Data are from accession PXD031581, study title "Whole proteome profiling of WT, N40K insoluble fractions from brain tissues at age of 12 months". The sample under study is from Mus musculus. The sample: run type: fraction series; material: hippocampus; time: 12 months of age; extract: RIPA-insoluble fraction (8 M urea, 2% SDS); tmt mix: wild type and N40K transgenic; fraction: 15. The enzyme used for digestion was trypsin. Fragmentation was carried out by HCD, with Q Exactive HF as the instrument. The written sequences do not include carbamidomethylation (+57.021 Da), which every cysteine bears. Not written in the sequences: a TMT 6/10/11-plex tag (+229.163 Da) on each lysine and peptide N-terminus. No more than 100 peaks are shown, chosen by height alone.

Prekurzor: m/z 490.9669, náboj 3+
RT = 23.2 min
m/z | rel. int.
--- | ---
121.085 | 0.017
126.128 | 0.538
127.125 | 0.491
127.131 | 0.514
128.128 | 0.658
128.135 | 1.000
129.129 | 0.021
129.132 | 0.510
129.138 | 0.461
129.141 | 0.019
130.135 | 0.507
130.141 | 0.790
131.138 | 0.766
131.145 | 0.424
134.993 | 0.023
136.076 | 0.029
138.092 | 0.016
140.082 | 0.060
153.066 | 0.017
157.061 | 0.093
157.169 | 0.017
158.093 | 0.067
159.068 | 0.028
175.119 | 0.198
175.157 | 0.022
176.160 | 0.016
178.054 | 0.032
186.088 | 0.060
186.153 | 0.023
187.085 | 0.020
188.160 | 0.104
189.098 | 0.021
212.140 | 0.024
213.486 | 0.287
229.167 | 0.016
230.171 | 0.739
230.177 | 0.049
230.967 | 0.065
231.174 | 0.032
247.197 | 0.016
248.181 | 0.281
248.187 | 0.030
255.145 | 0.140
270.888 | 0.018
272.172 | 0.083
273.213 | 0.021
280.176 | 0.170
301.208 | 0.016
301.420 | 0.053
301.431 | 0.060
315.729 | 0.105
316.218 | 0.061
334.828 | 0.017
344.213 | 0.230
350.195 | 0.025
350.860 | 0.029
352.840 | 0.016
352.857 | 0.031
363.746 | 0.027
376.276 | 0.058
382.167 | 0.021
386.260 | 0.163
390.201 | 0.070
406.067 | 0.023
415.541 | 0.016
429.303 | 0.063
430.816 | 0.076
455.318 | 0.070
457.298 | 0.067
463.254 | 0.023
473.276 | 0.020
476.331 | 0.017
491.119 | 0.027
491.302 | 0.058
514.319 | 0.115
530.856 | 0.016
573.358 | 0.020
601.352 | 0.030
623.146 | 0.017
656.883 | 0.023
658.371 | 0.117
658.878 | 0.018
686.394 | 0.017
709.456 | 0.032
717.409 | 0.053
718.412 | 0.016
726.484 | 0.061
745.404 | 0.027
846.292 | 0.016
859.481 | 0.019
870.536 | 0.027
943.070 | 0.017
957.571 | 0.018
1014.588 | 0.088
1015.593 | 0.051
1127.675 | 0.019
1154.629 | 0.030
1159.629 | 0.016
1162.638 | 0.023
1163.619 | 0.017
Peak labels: 175.119 y1 +R, 272.172 y2 +P, 726.484 y4 +PK, 363.746 y4++, 870.536 y6 +GS, 957.571 y7 +S, 1014.588 y8 +G, 1127.675 y9 +L, 344.213 b1 +N, 457.298 b2 +L, 514.319 b3 +G, 601.352 b4 +S, 658.371 b5 +G, 745.404 b6 +S, 158.093 y1-NH3, 255.145 y2-NH3, 709.456 y4-NH3, 316.218 a1, 429.303 a2, 573.358 a4, 717.409 a6, 230.171 tag ion, 126.128 reporter ion, 127.125 reporter ion, 127.131 reporter ion, 128.128 reporter ion, 128.135 reporter ion, 129.129 reporter ion, 129.132 reporter ion, 129.138 reporter ion, 129.141 reporter ion, 130.135 reporter ion, 130.141 reporter ion, 131.138 reporter ion, 131.145 reporter ion, 231.174 tag ion isotope, 718.412 a6 isotope, 1015.593 y8 isotope
Matches:
* NLGSGSPKPR, very strong, 99%
Calculated monoisotopic mass: 1469.8720 Da; Intensity explained: 76%; Bonds covered: 8 of 9; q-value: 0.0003; Organism: Mus musculus; Observed mass: 1469.879 Da